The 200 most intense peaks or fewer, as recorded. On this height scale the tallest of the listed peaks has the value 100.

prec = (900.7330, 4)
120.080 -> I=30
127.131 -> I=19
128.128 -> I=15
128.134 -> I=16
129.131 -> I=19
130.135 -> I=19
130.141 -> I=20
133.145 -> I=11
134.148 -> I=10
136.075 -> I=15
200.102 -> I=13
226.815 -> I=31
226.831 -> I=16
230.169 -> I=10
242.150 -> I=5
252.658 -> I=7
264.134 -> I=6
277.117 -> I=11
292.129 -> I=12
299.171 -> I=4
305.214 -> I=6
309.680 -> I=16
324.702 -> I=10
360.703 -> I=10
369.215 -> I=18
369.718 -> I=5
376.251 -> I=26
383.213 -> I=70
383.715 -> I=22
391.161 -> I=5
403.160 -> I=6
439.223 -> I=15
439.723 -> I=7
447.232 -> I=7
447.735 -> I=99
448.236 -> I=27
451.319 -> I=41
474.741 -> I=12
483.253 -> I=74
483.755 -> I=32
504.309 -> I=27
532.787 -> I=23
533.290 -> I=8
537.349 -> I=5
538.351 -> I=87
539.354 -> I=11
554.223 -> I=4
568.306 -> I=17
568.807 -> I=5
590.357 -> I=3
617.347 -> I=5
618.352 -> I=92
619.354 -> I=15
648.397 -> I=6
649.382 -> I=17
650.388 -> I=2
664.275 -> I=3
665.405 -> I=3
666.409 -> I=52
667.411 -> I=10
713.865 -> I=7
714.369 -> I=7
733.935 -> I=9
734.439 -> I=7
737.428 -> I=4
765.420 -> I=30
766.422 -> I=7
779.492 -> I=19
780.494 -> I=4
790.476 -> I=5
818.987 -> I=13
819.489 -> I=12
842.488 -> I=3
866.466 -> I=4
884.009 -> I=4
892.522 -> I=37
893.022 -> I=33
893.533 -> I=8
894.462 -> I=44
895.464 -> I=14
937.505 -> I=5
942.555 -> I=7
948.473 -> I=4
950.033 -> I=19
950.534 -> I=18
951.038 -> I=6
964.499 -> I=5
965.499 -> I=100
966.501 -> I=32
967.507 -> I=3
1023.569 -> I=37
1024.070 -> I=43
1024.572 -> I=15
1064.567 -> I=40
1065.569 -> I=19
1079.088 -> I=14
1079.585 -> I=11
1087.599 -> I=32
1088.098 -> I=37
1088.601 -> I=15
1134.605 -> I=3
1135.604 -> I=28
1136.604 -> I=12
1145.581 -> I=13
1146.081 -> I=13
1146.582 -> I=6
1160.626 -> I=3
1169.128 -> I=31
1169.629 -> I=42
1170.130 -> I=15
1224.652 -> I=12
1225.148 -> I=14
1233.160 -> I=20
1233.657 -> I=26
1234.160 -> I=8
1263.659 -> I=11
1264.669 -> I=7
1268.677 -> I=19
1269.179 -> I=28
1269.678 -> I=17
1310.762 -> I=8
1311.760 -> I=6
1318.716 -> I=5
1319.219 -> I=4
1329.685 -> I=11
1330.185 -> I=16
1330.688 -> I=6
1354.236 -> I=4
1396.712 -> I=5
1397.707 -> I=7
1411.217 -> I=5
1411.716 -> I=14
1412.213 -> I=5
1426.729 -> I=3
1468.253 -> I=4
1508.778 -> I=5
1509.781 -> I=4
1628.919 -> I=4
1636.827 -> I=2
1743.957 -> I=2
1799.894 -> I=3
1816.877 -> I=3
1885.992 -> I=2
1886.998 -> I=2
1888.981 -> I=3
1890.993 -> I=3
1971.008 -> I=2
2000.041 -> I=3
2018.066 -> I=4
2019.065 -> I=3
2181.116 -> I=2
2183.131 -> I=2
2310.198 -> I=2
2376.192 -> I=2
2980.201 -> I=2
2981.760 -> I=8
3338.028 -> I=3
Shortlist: {"(+304.21)-AQNFEAVAQYQFDFGLRPSLAYLQSK(+304.21)": "99%"}
Mods: a TMTpro tag on the N-terminus and a TMTpro tag on K26
Monoisotopic mass: 3598.9069 Da
Precursor error: -1.1 ppm
Share of listed intensity explained: 73%
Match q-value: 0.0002
Peak identities: 451.319 -> y1+, 538.351 -> y2+, 666.409 -> y3+, 779.492 -> y4+, 942.555 -> y5+, 1310.762 -> y9+, 733.935 -> y10++, 790.476 -> y11++, 818.987 -> y12++, 892.522 -> y13++, 950.033 -> y14++, 1023.569 -> y15++, 1087.599 -> y16++, 1169.128 -> y17++, 1233.160 -> y18++, 1268.677 -> y19++, 376.251 -> b1+, 504.309 -> b2+, 618.352 -> b3+, 765.420 -> b4+, 894.462 -> b5+, 965.499 -> b6+, 1064.567 -> b7+, 1135.604 -> b8+, 1263.659 -> b9+, 1426.729 -> b10+, 1816.877 -> b13+, 1145.581 -> b17++, 1329.685 -> b21++, 1411.217 -> b22++, 648.397 -> y3-H2O+, 649.382 -> y3-NH3+, 324.702 -> y3-H2O++, 884.009 -> y13-NH3++, 1079.088 -> y16-NH3++, 1160.626 -> y17-NH3++, 1224.652 -> y18-NH3++, 948.473 -> b6-NH3+, 590.357 -> a3+, 737.428 -> a4+, 866.466 -> a5+, 937.505 -> a6+, 200.102 -> int(AQ), 242.150 -> int(LQ), 264.134 -> int(QY-CO), 277.117 -> int(FE), 292.129 -> int(QY), 299.171 -> int(VAQ), 369.215 -> int(PSLA), 391.161 -> int(NFE), 554.223 -> int(YQFD), 120.080 -> Imm-F, 136.075 -> Imm-Y, 305.214 -> cleaved tag, 127.131 -> reporter, 128.128 -> reporter, 128.134 -> reporter, 129.131 -> reporter, 130.135 -> reporter, 130.141 -> reporter, 133.145 -> reporter, 134.148 -> reporter, 539.354 -> y2+ iso1, 619.354 -> b3+ iso1, 650.388 -> y3-NH3+ iso1, 667.411 -> y3+ iso1, 734.439 -> y10++ iso1, 766.422 -> b4+ iso1, 780.494 -> y4+ iso1, 819.489 -> y12++ iso1, 893.022 -> y13++ iso1, 895.464 -> b5+ iso1, 950.534 -> y14++ iso1, 951.038 -> y14++ iso2, 966.501 -> b6+ iso1, 967.507 -> b6+ iso2, 1024.070 -> y15++ iso1, 1024.572 -> y15++ iso2, 1065.569 -> b7+ iso1, 1079.585 -> y16-NH3++ iso1, 1088.098 -> y16++ iso1, 1088.601 -> y16++ iso2, 1136.604 -> b8+ iso1, 1146.081 -> b17++ iso1, 1146.582 -> b17++ iso2, 1169.629 -> y17++ iso1, 1170.130 -> y17++ iso2, 1225.148 -> y18-NH3++ iso1, 1233.657 -> y18++ iso1, 1234.160 -> y18++ iso2, 1264.669 -> b9+ iso1, 1269.179 -> y19++ iso1, 1269.678 -> y19++ iso2, 1311.760 -> y9+ iso1, 1330.185 -> b21++ iso1, 1330.688 -> b21++ iso2, 1411.716 -> b22++ iso1, 1412.213 -> b22++ iso2

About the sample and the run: Proteins were cut into peptides with trypsin. Spectra from Orbitrap Fusion Lumos.